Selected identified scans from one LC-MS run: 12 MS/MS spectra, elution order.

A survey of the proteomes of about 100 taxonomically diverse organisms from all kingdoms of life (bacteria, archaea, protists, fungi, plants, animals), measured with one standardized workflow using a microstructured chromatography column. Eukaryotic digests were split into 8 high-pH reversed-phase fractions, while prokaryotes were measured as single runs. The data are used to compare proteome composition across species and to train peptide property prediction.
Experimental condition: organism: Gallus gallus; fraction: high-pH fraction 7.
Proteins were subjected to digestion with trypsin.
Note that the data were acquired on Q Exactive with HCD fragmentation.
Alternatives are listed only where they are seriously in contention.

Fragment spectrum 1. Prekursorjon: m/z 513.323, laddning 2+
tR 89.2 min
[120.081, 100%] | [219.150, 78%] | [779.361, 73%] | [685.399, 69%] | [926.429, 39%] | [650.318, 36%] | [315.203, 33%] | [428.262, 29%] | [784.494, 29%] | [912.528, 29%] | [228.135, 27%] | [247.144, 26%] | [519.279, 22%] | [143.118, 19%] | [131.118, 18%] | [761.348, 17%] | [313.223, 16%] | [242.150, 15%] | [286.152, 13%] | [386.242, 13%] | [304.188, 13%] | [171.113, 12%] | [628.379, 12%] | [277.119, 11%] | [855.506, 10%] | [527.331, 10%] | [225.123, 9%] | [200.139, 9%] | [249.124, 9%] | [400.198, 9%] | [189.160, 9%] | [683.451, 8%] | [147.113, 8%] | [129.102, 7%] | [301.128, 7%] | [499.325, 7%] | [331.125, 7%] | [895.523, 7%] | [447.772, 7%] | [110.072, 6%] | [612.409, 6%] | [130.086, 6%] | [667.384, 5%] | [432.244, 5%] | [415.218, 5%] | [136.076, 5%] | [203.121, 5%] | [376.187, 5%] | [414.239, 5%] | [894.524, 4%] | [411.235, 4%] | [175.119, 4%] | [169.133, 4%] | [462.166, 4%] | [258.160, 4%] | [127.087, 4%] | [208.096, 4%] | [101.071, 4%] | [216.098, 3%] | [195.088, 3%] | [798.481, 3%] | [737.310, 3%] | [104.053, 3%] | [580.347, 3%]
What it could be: {"LQTALLAPAK": "99%"}
Mods: none; From protein: Midasin (MDN1, A0A8V0XG49); Stretches of unproven order: L1-Q2, P8-A9
Interpreted peaks: {"Q immonium": 101.071, "y1-H2O": 129.102, "y1-NH3": 130.086, "y1": 147.113, "y2-H2O": 200.139, "b2-NH3": 225.123, "b2": 242.150, "y3": 315.203, "y4": 386.242, "b4": 414.239, "y9-H2O++": 447.772, "y5": 499.325, "y6": 612.409, "y7": 683.451, "y8": 784.494, "y9-NH3": 895.523}

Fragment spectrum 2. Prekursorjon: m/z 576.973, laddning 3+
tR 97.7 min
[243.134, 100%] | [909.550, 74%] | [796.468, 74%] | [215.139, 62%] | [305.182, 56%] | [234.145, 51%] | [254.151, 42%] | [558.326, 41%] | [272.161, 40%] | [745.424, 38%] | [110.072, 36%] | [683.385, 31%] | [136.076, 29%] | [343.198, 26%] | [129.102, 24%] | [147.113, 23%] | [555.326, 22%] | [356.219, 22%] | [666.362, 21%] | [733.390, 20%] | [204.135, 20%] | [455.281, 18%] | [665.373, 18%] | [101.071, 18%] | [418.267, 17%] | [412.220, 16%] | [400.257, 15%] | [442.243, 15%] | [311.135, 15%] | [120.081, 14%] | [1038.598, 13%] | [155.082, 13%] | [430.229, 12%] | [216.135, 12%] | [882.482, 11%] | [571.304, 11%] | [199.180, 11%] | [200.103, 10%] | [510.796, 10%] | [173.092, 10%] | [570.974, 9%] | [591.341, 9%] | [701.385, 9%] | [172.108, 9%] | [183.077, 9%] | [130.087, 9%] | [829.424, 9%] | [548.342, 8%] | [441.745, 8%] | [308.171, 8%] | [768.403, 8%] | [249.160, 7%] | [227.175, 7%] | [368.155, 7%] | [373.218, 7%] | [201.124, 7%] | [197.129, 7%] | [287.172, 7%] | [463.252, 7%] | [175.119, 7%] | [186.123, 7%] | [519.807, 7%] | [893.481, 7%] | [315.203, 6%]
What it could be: {"QAQGYTVVHPFTPVGK": "99%"}
Mods: none; From protein: NOP14 nucleolar protein (NOP14, A0A8V0Z2J9); Stretches of unproven order: Q1-A2, G4-Y5, T6-V8, P10-T12, P13-V14
Interpreted peaks: {"a1": 101.071, "H immonium": 110.072, "F immonium": 120.081, "y1-H2O": 129.102, "y1-NH3": 130.087, "Y immonium": 136.076, "y1": 147.113, "a2": 172.108, "b2-NH3": 183.077, "y2-H2O": 186.123, "b2": 200.103, "y2": 204.135, "int PVG": 254.151, "b3-NH3": 311.135, "b4-NH3": 368.155, "y7++": 373.218, "y4": 400.257, "y8++": 441.745, "parent-H2O+++": 570.974, "parent-NH3+++": 571.304, "y11++": 591.341, "y13++": 701.385, "y7": 745.424, "b8-H2O": 829.424, "y8": 882.482}

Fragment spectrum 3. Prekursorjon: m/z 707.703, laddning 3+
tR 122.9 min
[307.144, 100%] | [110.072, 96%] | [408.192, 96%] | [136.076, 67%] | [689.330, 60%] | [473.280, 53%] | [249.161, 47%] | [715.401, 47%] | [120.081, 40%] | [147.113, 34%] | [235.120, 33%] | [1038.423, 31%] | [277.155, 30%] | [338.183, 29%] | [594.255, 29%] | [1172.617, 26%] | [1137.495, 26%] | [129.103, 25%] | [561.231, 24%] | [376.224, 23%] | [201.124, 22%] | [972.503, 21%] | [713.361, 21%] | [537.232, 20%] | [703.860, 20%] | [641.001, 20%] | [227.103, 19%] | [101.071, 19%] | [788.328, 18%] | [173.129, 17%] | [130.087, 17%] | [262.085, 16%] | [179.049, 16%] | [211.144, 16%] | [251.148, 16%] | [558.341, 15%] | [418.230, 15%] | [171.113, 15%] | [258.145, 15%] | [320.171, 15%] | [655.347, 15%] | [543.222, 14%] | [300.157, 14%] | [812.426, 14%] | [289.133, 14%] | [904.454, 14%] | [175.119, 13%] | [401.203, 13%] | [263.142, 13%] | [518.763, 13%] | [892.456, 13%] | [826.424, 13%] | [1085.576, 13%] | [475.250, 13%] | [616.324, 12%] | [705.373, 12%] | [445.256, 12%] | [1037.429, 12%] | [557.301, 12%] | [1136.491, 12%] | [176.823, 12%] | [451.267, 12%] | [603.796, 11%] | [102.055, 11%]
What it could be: {"VTHLFDVHSLEQPEITQK": "99%"}
Mods: none; From protein: Ubiquitin carboxyl-terminal hydrolase (USP30, A0A8V0ZJW5); Stretches of unproven order: V1-T2, F5-D6, E11-Q12, P13-I15, T16-Q17
Interpreted peaks: {"Q immonium": 101.071, "E immonium": 102.055, "H immonium": 110.072, "F immonium": 120.081, "y1-H2O": 129.103, "y1-NH3": 130.087, "y1": 147.113, "a2": 173.129, "b2": 201.124, "y2-NH3": 258.145, "b3-H2O": 320.171, "b3": 338.183, "y3": 376.224, "b4": 451.267, "b8++": 475.250, "b9++": 518.763, "y16+++": 641.001, "y11++": 655.347, "b12++": 703.860, "b6": 713.361, "y6": 715.401, "b7": 812.426, "y7-NH3": 826.424, "y15++": 892.456, "y8": 972.503, "y9": 1085.576, "y10": 1172.617}

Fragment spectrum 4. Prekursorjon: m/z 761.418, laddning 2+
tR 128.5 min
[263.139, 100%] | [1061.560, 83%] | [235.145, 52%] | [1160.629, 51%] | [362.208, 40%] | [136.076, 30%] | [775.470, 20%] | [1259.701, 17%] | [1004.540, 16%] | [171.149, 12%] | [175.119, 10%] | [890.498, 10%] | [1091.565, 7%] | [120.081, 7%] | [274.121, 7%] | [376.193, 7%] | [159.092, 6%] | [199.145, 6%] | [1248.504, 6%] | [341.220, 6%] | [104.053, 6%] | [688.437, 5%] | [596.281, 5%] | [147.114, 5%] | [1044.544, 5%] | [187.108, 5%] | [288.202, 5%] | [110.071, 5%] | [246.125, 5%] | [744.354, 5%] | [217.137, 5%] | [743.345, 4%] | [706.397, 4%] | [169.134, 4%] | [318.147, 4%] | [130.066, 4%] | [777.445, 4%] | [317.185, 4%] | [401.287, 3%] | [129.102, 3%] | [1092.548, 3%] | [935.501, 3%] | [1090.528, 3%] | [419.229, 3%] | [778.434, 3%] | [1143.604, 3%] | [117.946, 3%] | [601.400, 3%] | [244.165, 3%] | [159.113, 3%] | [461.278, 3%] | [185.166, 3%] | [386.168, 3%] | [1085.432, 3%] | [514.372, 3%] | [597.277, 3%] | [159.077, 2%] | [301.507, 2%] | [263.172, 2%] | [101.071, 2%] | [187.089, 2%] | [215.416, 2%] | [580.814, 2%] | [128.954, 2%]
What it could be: {"VYVVGNDSSSLLLR": "99%"}
Mods: none; From protein: Transport and golgi organization 6 homolog (TMCO7, A0A8V0XW65); Stretches of unproven order: V1-Y2
Interpreted peaks: {"Y immonium": 136.076, "int VV-CO": 171.149, "y1": 175.119, "int VV": 199.145, "a2": 235.145, "b2": 263.139, "y2": 288.202, "b3": 362.208, "int VGND": 386.168, "y3": 401.287, "int YVVG": 419.229, "b4": 461.278, "y4": 514.372, "y11++": 580.814, "y5": 601.400, "y6": 688.437, "y7": 775.470, "y8": 890.498, "y9": 1004.540, "y10": 1061.560, "y11-NH3": 1143.604, "y11": 1160.629, "y12": 1259.701}

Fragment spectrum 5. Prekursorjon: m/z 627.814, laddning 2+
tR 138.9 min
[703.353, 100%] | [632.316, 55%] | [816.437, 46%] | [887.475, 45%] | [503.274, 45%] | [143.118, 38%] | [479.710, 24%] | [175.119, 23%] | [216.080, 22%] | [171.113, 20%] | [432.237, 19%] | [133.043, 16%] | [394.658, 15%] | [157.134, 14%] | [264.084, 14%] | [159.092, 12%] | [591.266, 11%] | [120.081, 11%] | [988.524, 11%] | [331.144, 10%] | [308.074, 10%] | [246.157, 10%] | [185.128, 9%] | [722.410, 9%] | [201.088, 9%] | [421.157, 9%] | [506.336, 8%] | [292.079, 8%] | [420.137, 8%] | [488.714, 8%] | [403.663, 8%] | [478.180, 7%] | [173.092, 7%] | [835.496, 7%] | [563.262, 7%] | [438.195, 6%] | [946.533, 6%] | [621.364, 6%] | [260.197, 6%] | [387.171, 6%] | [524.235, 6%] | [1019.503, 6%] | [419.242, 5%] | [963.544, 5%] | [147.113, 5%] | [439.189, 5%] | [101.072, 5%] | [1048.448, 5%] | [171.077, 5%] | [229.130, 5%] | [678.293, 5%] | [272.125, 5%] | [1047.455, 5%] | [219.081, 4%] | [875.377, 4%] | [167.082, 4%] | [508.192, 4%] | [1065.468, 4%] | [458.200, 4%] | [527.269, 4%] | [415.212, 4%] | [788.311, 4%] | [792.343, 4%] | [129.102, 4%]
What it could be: {"C(cam)MQLTDFVLK": "90%"}
Mods: carbamidomethylation on C1; From protein: Large ribosomal subunit protein eL14 (RPL14, A0A8V0Z4Q7); Stretches of unproven order: C1-M2, F7-V8
Interpreted peaks: {"Q immonium": 101.072, "F immonium": 120.081, "y1-H2O": 129.102, "a1": 133.043, "y1": 147.113, "y2": 260.197, "a2": 264.084, "b2": 292.079, "b3": 420.137, "y4": 506.336, "y5": 621.364, "y6": 722.410, "y7": 835.496, "y8-NH3": 946.533}

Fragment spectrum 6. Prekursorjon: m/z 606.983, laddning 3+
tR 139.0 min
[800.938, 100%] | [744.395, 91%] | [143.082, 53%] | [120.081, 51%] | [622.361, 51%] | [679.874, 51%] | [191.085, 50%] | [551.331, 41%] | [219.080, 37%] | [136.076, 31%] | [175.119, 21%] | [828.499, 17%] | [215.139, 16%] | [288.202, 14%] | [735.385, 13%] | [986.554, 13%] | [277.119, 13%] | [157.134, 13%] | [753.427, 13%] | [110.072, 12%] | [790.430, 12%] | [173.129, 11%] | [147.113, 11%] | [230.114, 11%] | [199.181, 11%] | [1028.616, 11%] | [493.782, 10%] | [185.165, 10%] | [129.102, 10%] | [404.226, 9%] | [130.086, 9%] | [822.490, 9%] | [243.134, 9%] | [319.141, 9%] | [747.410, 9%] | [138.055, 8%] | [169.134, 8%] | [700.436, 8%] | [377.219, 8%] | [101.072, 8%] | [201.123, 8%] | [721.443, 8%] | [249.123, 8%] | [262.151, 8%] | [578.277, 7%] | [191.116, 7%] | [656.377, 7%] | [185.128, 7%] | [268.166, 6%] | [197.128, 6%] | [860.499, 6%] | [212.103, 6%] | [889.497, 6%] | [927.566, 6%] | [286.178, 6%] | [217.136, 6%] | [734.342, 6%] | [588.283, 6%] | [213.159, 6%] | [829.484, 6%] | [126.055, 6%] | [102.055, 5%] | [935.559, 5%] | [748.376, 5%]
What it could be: {"SMIEDGTGLRLLEASAR": "90%"}
Mods: none; From protein: Desmoplakin spectrin-like domain-containing protein (LOC107050955, A0A8V0Y0I0); Stretches of unproven order: S1-M2, G6-G8, L9-E13, A14-A16
Interpreted peaks: {"E immonium": 102.055, "y1": 175.119, "a2": 191.085, "int ASA-H2O": 212.103, "int IE-CO": 215.139, "b2": 219.080, "int ASA": 230.114, "int IE": 243.134, "y4": 404.226, "y12++": 622.361, "y13++": 679.874, "y14-H2O++": 735.385, "y14++": 744.395, "y15++": 800.938, "y9": 1028.616}
Probable second peptide in the scan: AITVQEIAVLR (2+), giving b2 185.128, b3 286.178, y2 288.202, y6 700.436, y7 828.499, y8 927.566

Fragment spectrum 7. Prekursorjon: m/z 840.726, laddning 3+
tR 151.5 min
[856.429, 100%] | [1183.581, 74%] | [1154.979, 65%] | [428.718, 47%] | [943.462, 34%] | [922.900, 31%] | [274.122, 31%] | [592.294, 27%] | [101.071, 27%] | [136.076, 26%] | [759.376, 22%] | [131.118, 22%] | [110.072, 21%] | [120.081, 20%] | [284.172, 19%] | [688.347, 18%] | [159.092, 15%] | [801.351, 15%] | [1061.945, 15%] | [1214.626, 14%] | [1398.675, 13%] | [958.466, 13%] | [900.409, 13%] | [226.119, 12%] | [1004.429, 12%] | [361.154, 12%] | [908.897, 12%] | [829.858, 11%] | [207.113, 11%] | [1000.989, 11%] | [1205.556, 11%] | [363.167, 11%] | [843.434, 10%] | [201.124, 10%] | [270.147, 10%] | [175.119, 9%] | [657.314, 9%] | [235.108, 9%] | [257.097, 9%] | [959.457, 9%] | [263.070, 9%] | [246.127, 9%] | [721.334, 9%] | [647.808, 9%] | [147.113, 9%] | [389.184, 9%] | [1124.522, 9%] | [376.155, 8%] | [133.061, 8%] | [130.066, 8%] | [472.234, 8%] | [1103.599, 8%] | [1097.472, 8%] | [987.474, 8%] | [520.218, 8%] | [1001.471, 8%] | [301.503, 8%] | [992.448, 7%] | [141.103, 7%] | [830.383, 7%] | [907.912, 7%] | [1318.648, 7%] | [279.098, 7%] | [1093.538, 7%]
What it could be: {"IC(cam)SWSLDM(ox)LSQPQDSMELVHK": "90%"}
Mods: carbamidomethylation on C2 and oxidation on M8; Stretches of unproven order: I1-C2, S5-L9, S10-Q11, P12-Q13, S15-V19
Interpreted peaks: {"Q immonium": 101.071, "H immonium": 110.072, "y1": 147.113, "W immonium": 159.092, "a2": 246.127, "b2": 274.122, "y2": 284.172, "b3": 361.154, "int LDM(ox)": 376.155, "y10++": 592.294, "y11-NH3++": 647.808, "y7": 843.434, "y8": 958.466, "y17++": 987.474, "y10": 1183.581, "y12": 1398.675}

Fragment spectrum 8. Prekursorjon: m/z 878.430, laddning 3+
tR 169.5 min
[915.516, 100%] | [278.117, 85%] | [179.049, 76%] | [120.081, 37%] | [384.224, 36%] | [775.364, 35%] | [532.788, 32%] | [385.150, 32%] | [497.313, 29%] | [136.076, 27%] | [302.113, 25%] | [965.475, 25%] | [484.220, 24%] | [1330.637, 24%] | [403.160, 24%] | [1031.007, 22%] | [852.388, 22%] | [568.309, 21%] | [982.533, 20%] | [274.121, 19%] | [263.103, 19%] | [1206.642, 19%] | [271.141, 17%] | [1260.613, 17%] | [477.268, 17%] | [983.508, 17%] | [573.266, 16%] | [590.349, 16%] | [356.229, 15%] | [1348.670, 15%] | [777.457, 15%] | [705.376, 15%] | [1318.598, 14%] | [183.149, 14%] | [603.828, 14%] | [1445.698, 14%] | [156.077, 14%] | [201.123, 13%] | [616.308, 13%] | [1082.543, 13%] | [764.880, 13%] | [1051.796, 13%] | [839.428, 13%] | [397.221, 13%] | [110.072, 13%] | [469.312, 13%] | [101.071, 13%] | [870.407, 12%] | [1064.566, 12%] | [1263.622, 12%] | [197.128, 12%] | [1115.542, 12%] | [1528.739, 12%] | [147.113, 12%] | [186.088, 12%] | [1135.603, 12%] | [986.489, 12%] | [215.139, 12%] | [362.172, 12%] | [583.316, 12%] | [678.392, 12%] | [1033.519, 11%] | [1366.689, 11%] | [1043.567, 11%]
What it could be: {"DWTVAPTFGNVC(cam)NQQPLDLSSGVK": "90%"}
Mods: carbamidomethylation on C12; From protein: PR domain zinc finger protein 2 (PRDM2, A0A8V0Z9W2); Stretches of unproven order: D1-W2, V4-A5, P6-V11, C12-Q14, P16-L17, S20-V23
Interpreted peaks: {"Q immonium": 101.071, "F immonium": 120.081, "y1": 147.113, "int GNV": 271.141, "a2": 274.121, "b2": 302.113, "b3-H2O": 385.150, "b3": 403.160, "y5": 477.268, "b4-H2O": 484.220, "b5": 573.266, "y6": 590.349, "int PTFGNV": 616.308, "y7": 705.376, "y9": 915.516, "y19++": 1031.007, "y10": 1043.567, "y13": 1445.698}

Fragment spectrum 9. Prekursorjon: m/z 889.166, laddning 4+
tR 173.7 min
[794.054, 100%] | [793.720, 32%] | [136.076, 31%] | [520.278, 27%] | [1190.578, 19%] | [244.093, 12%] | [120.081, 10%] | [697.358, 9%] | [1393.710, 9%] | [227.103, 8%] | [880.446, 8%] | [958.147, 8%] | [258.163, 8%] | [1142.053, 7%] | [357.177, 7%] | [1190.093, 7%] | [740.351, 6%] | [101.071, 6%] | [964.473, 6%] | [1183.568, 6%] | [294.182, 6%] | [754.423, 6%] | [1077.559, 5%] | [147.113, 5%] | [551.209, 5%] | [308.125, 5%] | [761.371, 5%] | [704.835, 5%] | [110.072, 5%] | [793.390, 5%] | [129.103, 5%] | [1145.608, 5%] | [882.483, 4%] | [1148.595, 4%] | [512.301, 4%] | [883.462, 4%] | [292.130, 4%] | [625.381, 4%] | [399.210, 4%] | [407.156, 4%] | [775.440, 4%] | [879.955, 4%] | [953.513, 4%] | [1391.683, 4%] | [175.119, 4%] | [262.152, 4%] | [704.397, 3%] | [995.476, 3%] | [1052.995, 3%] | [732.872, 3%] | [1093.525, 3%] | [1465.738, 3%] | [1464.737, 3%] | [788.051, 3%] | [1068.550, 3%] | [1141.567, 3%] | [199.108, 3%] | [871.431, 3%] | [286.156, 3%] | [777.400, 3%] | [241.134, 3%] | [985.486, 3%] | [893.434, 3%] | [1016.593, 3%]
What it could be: {"SGYQDMPEYENFHHLLQAPIDDAQEILHSR": "99%"}
Mods: none; From protein: Protein transport protein SEC23 (SEC23A, A0A1D5P0E2); Stretches of unproven order: S1-Y3, Q4-D5, P7-Q17, P19-I20
Interpreted peaks: {"Q immonium": 101.071, "H immonium": 110.072, "F immonium": 120.081, "Y immonium": 136.076, "y1": 175.119, "y2": 262.152, "b3": 308.125, "y3": 399.210, "int YQD": 407.156, "y4": 512.301, "b5": 551.209, "y5": 625.381, "y12++": 697.358, "y13++": 732.872, "y6": 754.423, "y7": 882.483, "y8": 953.513, "y24+++": 958.147, "y9": 1068.550, "y10": 1183.568, "y12": 1393.710, "y13": 1464.737, "y13 isotope": 1465.738}

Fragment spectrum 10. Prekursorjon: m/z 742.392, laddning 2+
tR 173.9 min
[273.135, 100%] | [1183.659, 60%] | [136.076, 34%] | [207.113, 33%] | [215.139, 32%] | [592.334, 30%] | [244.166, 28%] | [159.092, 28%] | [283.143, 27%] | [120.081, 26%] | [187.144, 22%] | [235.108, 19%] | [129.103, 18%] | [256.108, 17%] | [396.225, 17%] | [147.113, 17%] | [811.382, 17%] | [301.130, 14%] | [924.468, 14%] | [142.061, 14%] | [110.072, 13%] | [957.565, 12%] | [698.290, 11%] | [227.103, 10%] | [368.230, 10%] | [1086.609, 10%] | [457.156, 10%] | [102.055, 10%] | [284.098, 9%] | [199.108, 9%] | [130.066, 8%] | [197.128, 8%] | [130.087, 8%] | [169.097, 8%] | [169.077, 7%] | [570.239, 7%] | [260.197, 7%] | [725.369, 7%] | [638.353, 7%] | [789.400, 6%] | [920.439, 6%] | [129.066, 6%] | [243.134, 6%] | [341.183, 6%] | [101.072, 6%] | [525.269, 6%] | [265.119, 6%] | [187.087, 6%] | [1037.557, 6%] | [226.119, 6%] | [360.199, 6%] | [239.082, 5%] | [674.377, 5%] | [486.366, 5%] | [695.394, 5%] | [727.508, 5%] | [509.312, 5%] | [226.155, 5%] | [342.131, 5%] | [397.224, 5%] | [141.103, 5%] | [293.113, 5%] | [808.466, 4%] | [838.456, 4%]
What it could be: {"NWPEDDLQLLIK": "99%"}
Mods: none; From protein: DnaJ homolog subfamily C member 2 (DNAJC2, A0A8V0Y6K2); Stretches of unproven order: N1-W2, L7-Q8
Interpreted peaks: {"Q immonium": 101.072, "E immonium": 102.055, "y1-H2O": 129.103, "y1-NH3": 130.087, "y1": 147.113, "W immonium": 159.092, "y2": 260.197, "a2": 273.135, "b2": 301.130, "int PED": 342.131, "int PEDD": 457.156, "y4": 486.366, "int PEDDL": 570.239, "y10++": 592.334, "y6": 727.508, "y8": 957.565, "y9": 1086.609, "y10": 1183.659}

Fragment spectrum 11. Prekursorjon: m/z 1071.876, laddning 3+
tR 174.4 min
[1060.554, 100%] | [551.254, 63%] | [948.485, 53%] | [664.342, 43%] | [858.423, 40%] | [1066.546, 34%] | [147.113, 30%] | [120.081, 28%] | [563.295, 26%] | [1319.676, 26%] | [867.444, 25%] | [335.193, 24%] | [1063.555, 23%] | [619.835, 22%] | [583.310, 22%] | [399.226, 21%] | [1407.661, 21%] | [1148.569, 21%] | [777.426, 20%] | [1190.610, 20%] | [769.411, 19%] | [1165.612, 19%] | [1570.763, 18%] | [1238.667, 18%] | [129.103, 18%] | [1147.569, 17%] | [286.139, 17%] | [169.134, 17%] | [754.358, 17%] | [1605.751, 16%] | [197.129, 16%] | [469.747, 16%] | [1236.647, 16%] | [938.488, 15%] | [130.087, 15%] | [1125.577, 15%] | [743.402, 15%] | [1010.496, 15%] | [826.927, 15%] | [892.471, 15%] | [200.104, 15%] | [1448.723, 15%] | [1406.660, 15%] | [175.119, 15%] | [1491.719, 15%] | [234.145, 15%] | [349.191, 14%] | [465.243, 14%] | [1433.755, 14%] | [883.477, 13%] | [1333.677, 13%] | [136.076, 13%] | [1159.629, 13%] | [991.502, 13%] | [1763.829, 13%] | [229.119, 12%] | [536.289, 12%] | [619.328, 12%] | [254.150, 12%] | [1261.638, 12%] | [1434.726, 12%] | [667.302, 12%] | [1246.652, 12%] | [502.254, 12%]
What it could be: {"GHHVAQLDPLGILDADLDSSVPADIITSTDK": "99%"}
Mods: none; From protein: 2-oxoglutarate dehydrogenase complex component E1 (OGDH, A0A8V0Z707); Stretches of unproven order: G1-A5, Q6-L7, P9-G11, L13-A15, P22-A23, I26-D30
Interpreted peaks: {"y1-H2O": 129.103, "y1-NH3": 130.087, "y1": 147.113, "int GILD": 399.226, "b5": 502.254, "b11++": 563.295, "b12++": 619.835, "y6": 664.342, "b7": 743.402, "b15++": 769.411, "y7": 777.426, "b16++": 826.927, "b8": 858.423, "b17++": 883.477, "y8": 892.471, "y10": 1060.554, "b11": 1125.577, "y11": 1159.629, "b12": 1238.667, "y12": 1246.652, "y13": 1333.677, "y14": 1448.723}

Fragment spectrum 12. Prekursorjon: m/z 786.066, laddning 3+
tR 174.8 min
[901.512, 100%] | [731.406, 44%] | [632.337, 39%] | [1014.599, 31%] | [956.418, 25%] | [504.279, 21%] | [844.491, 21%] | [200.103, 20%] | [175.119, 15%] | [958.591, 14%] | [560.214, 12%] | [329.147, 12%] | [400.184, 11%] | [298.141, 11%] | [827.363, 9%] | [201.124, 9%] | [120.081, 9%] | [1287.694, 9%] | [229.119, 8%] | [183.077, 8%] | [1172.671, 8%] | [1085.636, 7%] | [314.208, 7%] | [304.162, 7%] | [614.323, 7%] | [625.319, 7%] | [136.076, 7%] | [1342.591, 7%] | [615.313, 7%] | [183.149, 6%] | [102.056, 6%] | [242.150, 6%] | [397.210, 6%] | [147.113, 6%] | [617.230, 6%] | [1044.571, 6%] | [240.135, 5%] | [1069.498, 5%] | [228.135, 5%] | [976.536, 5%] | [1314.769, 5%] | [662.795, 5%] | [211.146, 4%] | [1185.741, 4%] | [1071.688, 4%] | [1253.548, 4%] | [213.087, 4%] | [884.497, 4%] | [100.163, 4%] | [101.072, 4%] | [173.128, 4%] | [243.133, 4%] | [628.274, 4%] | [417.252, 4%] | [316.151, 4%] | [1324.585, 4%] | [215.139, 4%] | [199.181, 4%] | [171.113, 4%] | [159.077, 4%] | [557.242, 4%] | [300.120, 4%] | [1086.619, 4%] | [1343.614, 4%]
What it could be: {"AQEAC(cam)GPLEIDSALGLVQSLER": "99%"}
Mods: carbamidomethylation on C5; From protein: Talin-1 (TLN1, P54939); Stretches of unproven order: A1-Q2, P7-E9, S19-L20
Interpreted peaks: {"Q immonium": 101.072, "E immonium": 102.056, "int SA": 159.077, "int LG": 171.113, "int SL-CO": 173.128, "y1": 175.119, "b2-NH3": 183.077, "int PL-CO": 183.149, "b2": 200.103, "int SL": 201.124, "int PL": 211.146, "int LE-CO": 215.139, "int VQ": 228.135, "int ID": 229.119, "int ALG": 242.150, "int LE": 243.133, "int IDS-H2O": 298.141, "y2": 304.162, "int IDS": 316.151, "b3": 329.147, "int GPLE": 397.210, "b4": 400.184, "y4": 504.279, "b5": 560.214, "y5-H2O": 614.323, "y5-NH3": 615.313, "b6": 617.230, "y5": 632.337, "y6": 731.406, "y7": 844.491, "y8": 901.512, "b9": 956.418, "y9": 1014.599, "b10": 1069.498, "y10": 1085.636, "y11": 1172.671, "b12-H2O": 1253.548, "y12": 1287.694, "b13-H2O": 1324.585, "b13": 1342.591}